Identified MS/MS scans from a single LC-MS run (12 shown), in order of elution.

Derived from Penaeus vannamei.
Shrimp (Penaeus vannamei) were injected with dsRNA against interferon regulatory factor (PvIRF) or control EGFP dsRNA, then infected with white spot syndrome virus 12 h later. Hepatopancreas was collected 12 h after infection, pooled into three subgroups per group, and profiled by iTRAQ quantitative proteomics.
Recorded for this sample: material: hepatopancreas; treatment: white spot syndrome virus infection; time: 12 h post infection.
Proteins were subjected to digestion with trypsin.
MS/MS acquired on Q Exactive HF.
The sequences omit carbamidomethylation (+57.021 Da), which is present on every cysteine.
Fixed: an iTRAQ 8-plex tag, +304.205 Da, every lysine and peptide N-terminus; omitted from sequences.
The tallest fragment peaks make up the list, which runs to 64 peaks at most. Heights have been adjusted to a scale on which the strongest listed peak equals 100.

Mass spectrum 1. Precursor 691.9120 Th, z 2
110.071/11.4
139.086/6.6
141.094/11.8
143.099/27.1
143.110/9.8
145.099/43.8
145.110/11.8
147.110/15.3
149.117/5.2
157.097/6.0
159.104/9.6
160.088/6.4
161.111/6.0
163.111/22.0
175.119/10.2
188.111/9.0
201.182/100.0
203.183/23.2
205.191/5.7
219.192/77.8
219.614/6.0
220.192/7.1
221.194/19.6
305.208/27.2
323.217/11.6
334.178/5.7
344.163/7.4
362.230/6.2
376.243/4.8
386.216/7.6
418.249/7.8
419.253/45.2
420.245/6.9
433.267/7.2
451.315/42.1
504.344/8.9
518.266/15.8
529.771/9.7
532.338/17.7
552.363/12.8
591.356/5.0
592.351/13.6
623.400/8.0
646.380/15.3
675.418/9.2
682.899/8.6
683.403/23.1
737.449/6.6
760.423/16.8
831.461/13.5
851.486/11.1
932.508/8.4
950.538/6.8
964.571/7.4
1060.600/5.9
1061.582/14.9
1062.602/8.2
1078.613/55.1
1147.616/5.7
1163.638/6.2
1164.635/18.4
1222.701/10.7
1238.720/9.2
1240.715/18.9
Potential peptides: {"NLNNATK": 0.99}
Backbone bonds with an ion: 6 of 6 | Precursor neutral mass: 1381.809 Da
Peak assignments:
mz,ion
451.315,y1
552.363,y2
623.400,y3
737.449,y4
851.486,y5
964.571,y6
419.253,b1
532.338,b2
646.380,b3
760.423,b4
831.461,b5
932.508,b6
504.344,a2
683.403,prec-NH3^2+

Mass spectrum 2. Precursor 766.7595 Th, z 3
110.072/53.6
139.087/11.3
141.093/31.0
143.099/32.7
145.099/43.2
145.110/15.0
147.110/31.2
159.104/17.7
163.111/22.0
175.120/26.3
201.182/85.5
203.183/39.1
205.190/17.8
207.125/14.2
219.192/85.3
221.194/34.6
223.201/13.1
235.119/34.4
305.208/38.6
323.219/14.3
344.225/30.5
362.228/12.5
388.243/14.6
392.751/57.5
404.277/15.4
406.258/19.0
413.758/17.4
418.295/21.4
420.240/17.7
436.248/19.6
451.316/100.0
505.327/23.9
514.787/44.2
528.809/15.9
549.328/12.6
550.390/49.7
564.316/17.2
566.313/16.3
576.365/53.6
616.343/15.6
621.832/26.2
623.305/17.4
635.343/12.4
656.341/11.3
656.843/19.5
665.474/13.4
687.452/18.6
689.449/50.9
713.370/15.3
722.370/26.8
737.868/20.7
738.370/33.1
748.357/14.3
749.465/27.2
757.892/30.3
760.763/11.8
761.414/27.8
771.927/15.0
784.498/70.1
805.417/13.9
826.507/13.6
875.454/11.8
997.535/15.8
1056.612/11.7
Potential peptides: {"TVAIHSDVDSNAPHVK": 0.99}
Backbone bonds with an ion: 13 of 15 | Precursor neutral mass: 2297.257 Da
Peak assignments:
mz,ion
451.316,y1
550.390,y2
687.452,y3
344.225,y3^2+
784.498,y4
392.751,y4^2+
1056.612,y7
528.809,y7^2+
805.417,y12^2+
406.258,b1
505.327,b2
576.365,b3
689.449,b4
826.507,b5
413.758,b5^2+
514.787,b7^2+
564.316,b8^2+
621.832,b9^2+
722.370,b11^2+
757.892,b12^2+
656.341,b10-H2O^2+
713.370,b11-H2O^2+
760.763,prec-H2O^3+
207.125,int(PH-CO)
235.119,int(PH)
110.072,Imm-H

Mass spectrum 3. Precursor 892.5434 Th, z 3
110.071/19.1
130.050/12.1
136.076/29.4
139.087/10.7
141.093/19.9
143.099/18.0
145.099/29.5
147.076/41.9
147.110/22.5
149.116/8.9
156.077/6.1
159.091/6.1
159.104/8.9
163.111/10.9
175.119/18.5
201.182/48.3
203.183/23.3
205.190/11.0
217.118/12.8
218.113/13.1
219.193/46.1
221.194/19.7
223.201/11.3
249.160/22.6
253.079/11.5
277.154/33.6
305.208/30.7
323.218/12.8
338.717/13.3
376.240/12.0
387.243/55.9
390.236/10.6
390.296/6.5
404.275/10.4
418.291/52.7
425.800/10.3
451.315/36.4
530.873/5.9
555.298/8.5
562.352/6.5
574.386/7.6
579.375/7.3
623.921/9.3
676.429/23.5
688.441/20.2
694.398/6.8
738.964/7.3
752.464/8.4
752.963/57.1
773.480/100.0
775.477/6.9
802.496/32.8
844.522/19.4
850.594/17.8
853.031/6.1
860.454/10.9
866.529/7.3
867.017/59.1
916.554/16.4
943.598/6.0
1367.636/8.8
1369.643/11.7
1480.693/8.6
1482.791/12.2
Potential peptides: {"LKPLSVEEVEVAPPQK": 0.99}
Backbone bonds with an ion: 14 of 15 | Precursor neutral mass: 2674.608 Da
Peak assignments:
mz,ion
451.315,y1
579.375,y2
676.429,y3
338.717,y3^2+
773.480,y4
387.243,y4^2+
844.522,y5
943.598,y6
418.291,b1
850.594,b2
425.800,b2^2+
530.873,b4^2+
574.386,b5^2+
623.921,b6^2+
688.441,b7^2+
752.963,b8^2+
802.496,b9^2+
867.017,b10^2+
916.554,b11^2+
562.352,y2-NH3
390.296,a1

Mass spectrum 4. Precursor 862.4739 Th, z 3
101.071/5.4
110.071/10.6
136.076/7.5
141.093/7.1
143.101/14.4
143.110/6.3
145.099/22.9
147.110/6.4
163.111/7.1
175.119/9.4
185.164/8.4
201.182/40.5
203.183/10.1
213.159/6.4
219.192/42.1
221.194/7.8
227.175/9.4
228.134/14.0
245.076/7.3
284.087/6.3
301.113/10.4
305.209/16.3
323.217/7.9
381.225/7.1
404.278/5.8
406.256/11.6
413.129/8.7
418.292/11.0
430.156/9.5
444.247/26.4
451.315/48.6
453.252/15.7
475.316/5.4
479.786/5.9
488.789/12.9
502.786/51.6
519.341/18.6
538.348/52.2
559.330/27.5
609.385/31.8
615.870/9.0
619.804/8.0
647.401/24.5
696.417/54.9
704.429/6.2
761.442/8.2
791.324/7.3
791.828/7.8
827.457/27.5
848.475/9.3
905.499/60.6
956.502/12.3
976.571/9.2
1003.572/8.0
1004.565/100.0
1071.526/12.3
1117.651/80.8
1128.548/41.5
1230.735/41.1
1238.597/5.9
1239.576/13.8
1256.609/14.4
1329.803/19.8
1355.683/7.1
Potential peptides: {"TIQGGSGVLLVQGDEMSASK": 0.99}
Backbone bonds with an ion: 19 of 19 | Precursor neutral mass: 2584.400 Da
Peak assignments:
mz,ion
451.315,y1
538.348,y2
609.385,y3
696.417,y4
827.457,y5
956.502,y6
1071.526,y7
1128.548,y8
1256.609,y9
1355.683,y10
406.256,b1
519.341,b2
647.401,b3
704.429,b4
761.442,b5
848.475,b6
905.499,b7
1004.565,b8
1117.651,b9
1230.735,b10
1329.803,b11
1238.597,y9-H2O
1239.576,y9-NH3
619.804,y9-H2O^2+
976.571,a8
185.164,int(VL-CO)
213.159,int(VL)
227.175,int(LL)
228.134,int(VQ)
245.076,int(DE)
301.113,int(QGD)
430.156,int(QGDE)
101.071,Imm-Q
305.209,whole tag

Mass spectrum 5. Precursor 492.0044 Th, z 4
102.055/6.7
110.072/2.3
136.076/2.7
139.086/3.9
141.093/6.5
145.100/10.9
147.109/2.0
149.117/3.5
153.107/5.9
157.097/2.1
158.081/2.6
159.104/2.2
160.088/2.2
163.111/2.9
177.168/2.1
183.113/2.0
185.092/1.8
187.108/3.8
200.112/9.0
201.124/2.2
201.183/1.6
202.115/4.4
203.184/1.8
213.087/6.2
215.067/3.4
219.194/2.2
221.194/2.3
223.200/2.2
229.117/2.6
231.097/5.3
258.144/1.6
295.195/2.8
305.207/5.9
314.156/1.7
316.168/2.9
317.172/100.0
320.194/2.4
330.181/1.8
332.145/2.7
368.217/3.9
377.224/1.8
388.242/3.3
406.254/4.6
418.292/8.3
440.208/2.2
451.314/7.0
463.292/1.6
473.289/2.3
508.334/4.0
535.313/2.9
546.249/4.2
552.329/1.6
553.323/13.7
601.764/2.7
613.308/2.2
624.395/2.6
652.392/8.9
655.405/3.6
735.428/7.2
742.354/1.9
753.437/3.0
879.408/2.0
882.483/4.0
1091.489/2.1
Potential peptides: {"IIDVEPDHEYQFR": 0.90}
Backbone bonds with an ion: 6 of 12 | Precursor neutral mass: 1963.988 Da
Peak assignments:
mz,ion
613.308,y4
742.354,y5
879.408,y6
440.208,y6^2+
332.145,y7^3+
1091.489,y8
546.249,y8^2+
418.292,b1
601.764,y9-H2O^2+
102.055,Imm-E
110.072,Imm-H
136.076,Imm-Y

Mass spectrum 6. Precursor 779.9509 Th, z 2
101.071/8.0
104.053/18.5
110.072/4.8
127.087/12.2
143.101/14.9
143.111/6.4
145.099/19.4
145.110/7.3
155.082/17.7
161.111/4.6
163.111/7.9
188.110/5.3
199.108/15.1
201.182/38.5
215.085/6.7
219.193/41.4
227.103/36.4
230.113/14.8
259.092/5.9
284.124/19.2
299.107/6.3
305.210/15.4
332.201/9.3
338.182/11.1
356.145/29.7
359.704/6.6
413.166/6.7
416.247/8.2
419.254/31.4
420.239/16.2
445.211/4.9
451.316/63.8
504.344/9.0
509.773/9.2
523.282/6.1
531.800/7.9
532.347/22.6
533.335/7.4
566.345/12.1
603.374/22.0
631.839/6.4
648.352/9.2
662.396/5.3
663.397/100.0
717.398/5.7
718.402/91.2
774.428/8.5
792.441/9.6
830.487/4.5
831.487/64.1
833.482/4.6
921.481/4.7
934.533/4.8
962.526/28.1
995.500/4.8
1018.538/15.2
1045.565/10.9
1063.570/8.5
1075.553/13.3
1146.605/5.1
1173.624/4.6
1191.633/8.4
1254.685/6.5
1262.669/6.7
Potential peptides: {"DIDFAELK": 0.90}
Backbone bonds with an ion: 4 of 7 | Precursor neutral mass: 1557.887 Da
Peak assignments:
mz,ion
451.316,y1
420.239,b1
648.352,b3
995.500,b6
305.210,whole tag
Likely also present: NIADLMTQAGPEEPDK, 3+, precursor 779.74. Ions: y2 566.345, b3 603.374, y3 663.397, b4 718.402, y4 792.441, b5 831.487, y5 921.481, b6 962.526, y6 1018.538, b7 1063.570, y7 1075.553, b8 1191.633, b9 1262.669

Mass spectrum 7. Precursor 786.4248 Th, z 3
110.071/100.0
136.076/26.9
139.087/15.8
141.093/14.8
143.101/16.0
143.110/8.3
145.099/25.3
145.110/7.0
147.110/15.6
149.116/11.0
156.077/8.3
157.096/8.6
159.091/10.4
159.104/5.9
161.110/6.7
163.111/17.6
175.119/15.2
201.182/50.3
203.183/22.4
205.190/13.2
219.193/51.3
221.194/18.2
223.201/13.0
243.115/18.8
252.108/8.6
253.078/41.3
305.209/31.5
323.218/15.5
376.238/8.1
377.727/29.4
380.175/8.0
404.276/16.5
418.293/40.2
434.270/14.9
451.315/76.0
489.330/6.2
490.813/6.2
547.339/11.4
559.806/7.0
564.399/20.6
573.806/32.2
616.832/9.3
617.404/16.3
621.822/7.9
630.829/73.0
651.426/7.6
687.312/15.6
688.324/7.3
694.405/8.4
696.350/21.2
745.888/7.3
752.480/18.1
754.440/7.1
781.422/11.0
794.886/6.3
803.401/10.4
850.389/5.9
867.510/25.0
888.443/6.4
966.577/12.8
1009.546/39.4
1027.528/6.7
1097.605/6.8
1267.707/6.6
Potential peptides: {"IEFSLDHNMVDSTIK": 0.99}
Backbone bonds with an ion: 11 of 14 | Precursor neutral mass: 2356.253 Da
Peak assignments:
mz,ion
451.315,y1
564.399,y2
752.480,y4
867.510,y5
966.577,y6
1097.605,y7
418.293,b1
547.339,b2
694.405,b3
1009.546,b6
573.806,b7^2+
630.829,b8^2+
696.350,b9^2+
745.888,b10^2+
803.401,b11^2+
621.822,b8-H2O^2+
794.886,b11-NH3^2+
888.443,b13-H2O^2+
252.108,int(HN)
110.071,Imm-H

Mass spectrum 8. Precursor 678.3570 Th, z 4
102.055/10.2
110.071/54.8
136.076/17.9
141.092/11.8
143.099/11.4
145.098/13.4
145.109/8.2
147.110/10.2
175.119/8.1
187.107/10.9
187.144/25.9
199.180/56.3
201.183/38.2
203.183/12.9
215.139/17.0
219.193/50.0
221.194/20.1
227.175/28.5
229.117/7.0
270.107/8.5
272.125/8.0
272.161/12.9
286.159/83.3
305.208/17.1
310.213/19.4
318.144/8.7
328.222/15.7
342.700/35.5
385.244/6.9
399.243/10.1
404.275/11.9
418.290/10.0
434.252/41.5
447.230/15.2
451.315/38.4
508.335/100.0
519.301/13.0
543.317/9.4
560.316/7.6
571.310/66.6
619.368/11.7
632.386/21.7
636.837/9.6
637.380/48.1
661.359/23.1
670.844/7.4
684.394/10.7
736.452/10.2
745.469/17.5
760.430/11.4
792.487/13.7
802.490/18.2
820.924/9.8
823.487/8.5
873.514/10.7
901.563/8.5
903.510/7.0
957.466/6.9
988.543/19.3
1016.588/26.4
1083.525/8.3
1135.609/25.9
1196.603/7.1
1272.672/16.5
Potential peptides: {"EHIIASDGPDVHFDLVTLSAGGR": 0.99}
Backbone bonds with an ion: 14 of 22 | Precursor neutral mass: 2709.399 Da
Peak assignments:
mz,ion
175.119,y1
447.230,y5
560.316,y6
661.359,y7
760.430,y8
873.514,y9
988.543,y10
1135.609,y11
1272.672,y12
636.837,y12^2+
820.924,y16^2+
957.466,y19^2+
434.252,b1
571.310,b2
286.159,b2^2+
684.394,b3
342.700,b3^2+
399.243,b4^2+
543.317,a2
270.107,int(DGP)
272.161,int(IAS)
385.244,int(IIAS)
102.055,Imm-E
110.071,Imm-H

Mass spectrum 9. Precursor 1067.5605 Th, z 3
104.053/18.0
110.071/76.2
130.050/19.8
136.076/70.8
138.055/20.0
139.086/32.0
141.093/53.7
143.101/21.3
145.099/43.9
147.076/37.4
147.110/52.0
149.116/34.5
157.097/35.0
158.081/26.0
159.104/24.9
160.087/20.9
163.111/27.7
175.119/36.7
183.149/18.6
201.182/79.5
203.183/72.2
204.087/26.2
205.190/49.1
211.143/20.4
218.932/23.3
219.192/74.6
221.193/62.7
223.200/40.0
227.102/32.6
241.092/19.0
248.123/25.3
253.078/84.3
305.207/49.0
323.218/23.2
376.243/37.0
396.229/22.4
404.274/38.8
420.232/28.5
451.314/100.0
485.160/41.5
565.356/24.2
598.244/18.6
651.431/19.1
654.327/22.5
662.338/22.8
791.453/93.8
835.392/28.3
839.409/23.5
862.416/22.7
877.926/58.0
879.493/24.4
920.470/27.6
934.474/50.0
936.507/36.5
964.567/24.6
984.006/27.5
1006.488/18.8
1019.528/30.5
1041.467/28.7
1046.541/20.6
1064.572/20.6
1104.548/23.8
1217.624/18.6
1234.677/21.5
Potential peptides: {"AGGGDAELEIIDDHGLVAVQGPEMAK": 0.99}
Backbone bonds with an ion: 13 of 25 | Precursor neutral mass: 3199.660 Da
Peak assignments:
mz,ion
451.314,y1
879.493,y5
936.507,y6
1064.572,y7
1234.677,y9
376.243,b1
662.338,b5
862.416,b7
1104.548,b9
1217.624,b10
877.926,b15^2+
934.474,b16^2+
984.006,b17^2+
1019.528,b18^2+
1046.541,y7-H2O
104.053,Imm-M
110.071,Imm-H

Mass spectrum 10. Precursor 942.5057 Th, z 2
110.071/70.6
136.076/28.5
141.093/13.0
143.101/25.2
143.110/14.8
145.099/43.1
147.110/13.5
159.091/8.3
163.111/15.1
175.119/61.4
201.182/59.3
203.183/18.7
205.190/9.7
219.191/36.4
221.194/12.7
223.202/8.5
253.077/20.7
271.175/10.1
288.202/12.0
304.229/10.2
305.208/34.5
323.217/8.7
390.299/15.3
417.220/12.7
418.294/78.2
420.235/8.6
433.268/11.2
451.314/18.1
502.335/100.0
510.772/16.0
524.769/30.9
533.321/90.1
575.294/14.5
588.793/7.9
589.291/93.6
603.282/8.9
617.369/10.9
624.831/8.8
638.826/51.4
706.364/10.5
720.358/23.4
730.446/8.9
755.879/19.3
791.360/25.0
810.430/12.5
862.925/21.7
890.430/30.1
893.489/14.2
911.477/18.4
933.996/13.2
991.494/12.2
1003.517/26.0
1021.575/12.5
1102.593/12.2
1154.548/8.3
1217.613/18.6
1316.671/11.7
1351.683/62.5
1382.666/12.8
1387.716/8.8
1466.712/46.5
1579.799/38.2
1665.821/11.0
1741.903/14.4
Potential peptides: {"IDGGSEQYIDTLIR": 0.99}
Backbone bonds with an ion: 9 of 13 | Precursor neutral mass: 1882.997 Da
Peak assignments:
mz,ion
175.119,y1
288.202,y2
502.335,y4
617.369,y5
730.446,y6
1021.575,y8
1351.683,y12
1466.712,y13
418.294,b1
533.321,b2
991.494,b7
1154.548,b8
1382.666,b10
271.175,y2-NH3
638.826,y11-H2O^2+
1579.799,b12-NH3
390.299,a1
933.996,prec-NH3^2+
136.076,Imm-Y
Likely also present: QTFETHEVYAVDVIVSTGEGQGR, 3+, precursor 942.81. Ions: y4 417.220, y6 603.282, y8 791.360, b4 810.430, y9 890.430, b5 911.477, y10 1003.517, y12 1217.613, y13 1316.671, y14 1387.716

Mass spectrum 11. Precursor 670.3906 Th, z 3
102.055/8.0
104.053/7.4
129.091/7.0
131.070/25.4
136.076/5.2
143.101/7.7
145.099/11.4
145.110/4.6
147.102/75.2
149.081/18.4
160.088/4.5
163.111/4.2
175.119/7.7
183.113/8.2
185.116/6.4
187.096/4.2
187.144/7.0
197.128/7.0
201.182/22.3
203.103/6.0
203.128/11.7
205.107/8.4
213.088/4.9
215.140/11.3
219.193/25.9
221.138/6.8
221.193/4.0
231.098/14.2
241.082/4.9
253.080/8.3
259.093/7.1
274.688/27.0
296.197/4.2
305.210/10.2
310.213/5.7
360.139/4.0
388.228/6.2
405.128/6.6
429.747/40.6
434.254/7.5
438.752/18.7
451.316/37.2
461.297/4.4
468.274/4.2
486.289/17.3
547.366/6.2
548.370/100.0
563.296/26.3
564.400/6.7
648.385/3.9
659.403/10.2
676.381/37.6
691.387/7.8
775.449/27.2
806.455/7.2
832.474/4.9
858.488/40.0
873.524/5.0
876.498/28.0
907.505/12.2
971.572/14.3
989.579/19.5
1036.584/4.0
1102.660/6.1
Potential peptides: {"EEIVTLLTEEPK": 0.99}
Backbone bonds with an ion: 10 of 11 | Precursor neutral mass: 2008.150 Da
Peak assignments:
mz,ion
451.316,y1
548.370,y2
274.688,y2^2+
806.455,y4
907.505,y5
434.254,b1
563.296,b2
676.381,b3
775.449,b4
876.498,b5
989.579,b6
1102.660,b7
659.403,y3-H2O
858.488,b5-H2O
971.572,b6-H2O
648.385,a3
187.144,int(TL-CO)
197.128,int(TL-H2O)
203.103,int(TE-CO)
213.088,int(TE-H2O)
215.140,int(TL)
231.098,int(TE)
241.082,int(EE-H2O)
259.093,int(EE)
360.139,int(TEE)
102.055,Imm-E
305.210,whole tag

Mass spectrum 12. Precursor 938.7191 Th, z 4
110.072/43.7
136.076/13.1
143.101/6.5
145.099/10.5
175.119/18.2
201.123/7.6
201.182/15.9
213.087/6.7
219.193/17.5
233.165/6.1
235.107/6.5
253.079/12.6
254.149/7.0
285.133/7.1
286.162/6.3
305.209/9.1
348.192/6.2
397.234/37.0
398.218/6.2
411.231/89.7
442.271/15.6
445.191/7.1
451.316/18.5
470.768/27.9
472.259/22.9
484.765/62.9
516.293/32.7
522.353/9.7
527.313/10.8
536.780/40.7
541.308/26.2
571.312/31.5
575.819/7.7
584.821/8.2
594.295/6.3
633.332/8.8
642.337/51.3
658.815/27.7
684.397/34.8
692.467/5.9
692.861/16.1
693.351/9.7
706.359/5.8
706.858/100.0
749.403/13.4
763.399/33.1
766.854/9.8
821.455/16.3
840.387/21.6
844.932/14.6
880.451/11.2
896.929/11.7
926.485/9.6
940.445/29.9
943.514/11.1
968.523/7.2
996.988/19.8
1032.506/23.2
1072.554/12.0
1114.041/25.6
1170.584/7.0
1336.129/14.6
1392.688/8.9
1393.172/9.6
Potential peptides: {"HEIHFISDEIYALSIFTDEDEPSSRPPFR": 0.99}
Backbone bonds with an ion: 22 of 28 | Precursor neutral mass: 3750.847 Da
Peak assignments:
mz,ion
175.119,y1
516.293,y4
943.514,y8
472.259,y8^2+
1072.554,y9
536.780,y9^2+
594.295,y10^2+
658.815,y11^2+
766.854,y13^2+
840.387,y14^2+
896.929,y15^2+
940.445,y16^2+
996.988,y17^2+
1032.506,y18^2+
1114.041,y19^2+
1170.584,y20^2+
1336.129,y23^2+
442.271,b1
571.312,b2
286.162,b2^2+
684.397,b3
821.455,b4
411.231,b4^2+
968.523,b5
484.765,b5^2+
541.308,b6^2+
584.821,b7^2+
642.337,b8^2+
706.858,b9^2+
763.399,b10^2+
844.932,b11^2+
880.451,b12^2+
926.485,y8-NH3
575.819,b7-H2O^2+
633.332,b8-H2O^2+
201.123,int(IS)
235.107,int(YA)
285.133,int(HF)
348.192,int(FIS)
398.218,int(IHF)
445.191,int(ISDE)
110.072,Imm-H
136.076,Imm-Y